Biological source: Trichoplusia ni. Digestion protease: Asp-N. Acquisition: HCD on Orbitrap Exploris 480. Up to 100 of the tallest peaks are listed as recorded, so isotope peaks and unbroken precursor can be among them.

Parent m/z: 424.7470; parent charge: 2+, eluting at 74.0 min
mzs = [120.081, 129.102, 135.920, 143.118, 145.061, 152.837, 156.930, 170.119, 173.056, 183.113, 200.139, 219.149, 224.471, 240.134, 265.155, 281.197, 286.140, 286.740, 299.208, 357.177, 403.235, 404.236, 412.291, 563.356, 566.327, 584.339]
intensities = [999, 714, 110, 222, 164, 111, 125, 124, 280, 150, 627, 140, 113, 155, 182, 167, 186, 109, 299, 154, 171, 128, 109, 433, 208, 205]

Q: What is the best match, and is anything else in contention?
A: DGLAKVFV (high, 99%)

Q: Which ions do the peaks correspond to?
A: 120.081: F immonium, 145.061: a2, 173.056: b2, 200.139: int. AK, 265.155: y2, 286.140: b3, 299.208: int. AKV, 357.177: b4, 412.291: int. LAKV, 563.356: y5, 566.327: b6-H2O, 584.339: b6